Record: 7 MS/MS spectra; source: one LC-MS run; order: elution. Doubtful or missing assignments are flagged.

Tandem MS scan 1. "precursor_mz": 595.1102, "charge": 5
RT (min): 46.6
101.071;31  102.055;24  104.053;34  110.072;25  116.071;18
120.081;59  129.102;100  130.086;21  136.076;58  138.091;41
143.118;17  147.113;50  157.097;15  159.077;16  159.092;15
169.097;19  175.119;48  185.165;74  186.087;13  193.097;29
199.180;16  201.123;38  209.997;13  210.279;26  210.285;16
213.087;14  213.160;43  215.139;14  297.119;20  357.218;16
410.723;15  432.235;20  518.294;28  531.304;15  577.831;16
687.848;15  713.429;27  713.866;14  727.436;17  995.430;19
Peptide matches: no reliable match

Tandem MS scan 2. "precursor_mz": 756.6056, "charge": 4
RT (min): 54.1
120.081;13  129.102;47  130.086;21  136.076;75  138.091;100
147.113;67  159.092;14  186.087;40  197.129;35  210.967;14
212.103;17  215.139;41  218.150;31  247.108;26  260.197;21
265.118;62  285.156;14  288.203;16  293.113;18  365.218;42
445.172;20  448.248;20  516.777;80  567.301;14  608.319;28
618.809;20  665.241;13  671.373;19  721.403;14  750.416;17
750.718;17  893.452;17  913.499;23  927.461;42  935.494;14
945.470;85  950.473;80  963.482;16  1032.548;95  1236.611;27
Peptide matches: {"GEKFEDLAKEYSTDSSASQGGDLGWFAK": "fairly confident"}
Fragment assignments: immonium F at 120.081, y1-H2O at 129.102, y1-NH3 at 130.086, immonium Y at 136.076, y1 at 147.113, immonium W at 159.092, y2 at 218.150, y3 at 365.218, y5 at 608.319, y12^2 at 618.809, y6 at 721.403, y8 at 893.452, y9 at 950.473, y12 at 1236.611

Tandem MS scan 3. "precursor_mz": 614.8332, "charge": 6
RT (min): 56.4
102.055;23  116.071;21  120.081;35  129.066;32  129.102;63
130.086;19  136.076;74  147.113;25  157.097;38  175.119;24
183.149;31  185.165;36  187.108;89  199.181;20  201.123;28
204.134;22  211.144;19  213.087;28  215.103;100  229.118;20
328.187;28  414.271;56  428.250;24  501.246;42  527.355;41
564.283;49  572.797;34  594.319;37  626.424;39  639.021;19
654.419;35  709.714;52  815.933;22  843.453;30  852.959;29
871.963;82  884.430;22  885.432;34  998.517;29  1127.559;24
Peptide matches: unidentified

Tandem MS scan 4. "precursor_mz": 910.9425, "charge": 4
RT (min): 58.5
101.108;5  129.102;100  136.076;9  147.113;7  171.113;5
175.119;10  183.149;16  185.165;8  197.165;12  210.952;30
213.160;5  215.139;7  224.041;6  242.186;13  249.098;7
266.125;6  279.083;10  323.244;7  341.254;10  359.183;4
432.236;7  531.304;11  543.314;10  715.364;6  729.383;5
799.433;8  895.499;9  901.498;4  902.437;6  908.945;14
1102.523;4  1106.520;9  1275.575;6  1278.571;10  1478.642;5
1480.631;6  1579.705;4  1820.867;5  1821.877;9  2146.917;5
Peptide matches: unknown

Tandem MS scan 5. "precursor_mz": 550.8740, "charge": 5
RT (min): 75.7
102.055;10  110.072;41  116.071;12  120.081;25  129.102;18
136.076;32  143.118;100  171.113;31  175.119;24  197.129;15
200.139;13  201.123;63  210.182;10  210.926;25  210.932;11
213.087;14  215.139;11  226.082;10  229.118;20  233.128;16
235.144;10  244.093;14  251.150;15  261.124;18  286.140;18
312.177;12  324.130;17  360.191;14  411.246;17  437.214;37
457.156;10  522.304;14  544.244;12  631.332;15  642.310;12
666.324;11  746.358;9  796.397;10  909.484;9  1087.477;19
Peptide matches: {"GLDIENLPYVIHADIPDEDGYVHR": "fairly confident"}
Fragment assignments: immonium E at 102.055, immonium H at 110.072, immonium Y at 136.076, a2 at 143.118, b2 at 171.113, y1 at 175.119, int LD-CO at 201.123, int PD at 213.087, int EN-H2O at 226.082, int LD at 229.118, int PY-CO at 233.128, int EN at 244.093, int IH at 251.150, int PY at 261.124, b3 at 286.140, y2 at 312.177, int HAD at 324.130, int PYV at 360.191, y3 at 411.246, int IHAD at 437.214, int PDED at 457.156, y9^2 at 544.244, y5 at 631.332, b6 at 642.310, y6 at 746.358, y9 at 1087.477

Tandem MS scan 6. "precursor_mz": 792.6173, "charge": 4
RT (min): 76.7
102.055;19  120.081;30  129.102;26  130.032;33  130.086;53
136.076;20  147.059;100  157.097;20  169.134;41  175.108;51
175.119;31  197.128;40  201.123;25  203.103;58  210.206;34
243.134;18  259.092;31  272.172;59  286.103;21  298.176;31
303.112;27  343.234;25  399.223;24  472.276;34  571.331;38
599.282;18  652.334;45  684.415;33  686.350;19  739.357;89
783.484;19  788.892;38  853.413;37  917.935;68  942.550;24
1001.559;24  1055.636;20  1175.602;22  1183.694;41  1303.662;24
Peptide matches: {"TTPVTWDMNC[+71.0371]LEEVC[+71.0371]GAC[+71.0371]SMVINGKPR": "fairly confident"}
Fragment assignments: immonium E at 102.055, int PV-CO at 169.134, a2 at 175.108, y1 at 175.119, int PV at 197.128, int VT at 201.123, b2 at 203.103, int LE at 243.134, int EE at 259.092, y2 at 272.172, int TPV at 298.176, int C[+71.0371]GA at 303.112, b4 at 399.223, y5 at 571.331, int PVTWD at 599.282, y12^2 at 652.334, y6 at 684.415, b6 at 686.350, y13^2 at 739.357, y7 at 783.484, y14^2 at 788.892, y15^2 at 853.413, y16^2 at 917.935, y9 at 1001.559, y10 at 1175.602, y12 at 1303.662

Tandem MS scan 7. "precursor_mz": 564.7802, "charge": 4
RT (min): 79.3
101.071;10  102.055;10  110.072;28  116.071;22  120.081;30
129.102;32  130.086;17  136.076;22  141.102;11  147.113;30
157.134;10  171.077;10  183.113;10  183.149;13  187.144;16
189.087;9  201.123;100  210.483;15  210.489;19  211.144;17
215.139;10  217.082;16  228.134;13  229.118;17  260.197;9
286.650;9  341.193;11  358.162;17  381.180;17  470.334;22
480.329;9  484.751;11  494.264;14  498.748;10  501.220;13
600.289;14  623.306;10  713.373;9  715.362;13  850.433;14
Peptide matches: unknown

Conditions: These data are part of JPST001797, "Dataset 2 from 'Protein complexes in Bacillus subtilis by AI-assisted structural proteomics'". The specimen is from Bacillus subtilis subsp. subtilis str. 168. Whole-cell crosslinking mass spectrometry maps protein-protein interactions in Bacillus subtilis. Cells were crosslinked in suspension with the cleavable crosslinker DSSO, lysed, and this dataset covers the cell debris (insoluble) proteome, digested, enriched and fractionated by strong cation exchange and peptide size exclusion chromatography. Interactions were used to validate AlphaFold-Multimer structural models. The sample: strain: 168; material: cell debris (insoluble fraction); treatment: in-cell crosslinking with DSSO; fraction: SCX 7, SEC 8. The protein sample was treated with trypsin for digestion. Tandem mass spectra were obtained on Q Exactive HF.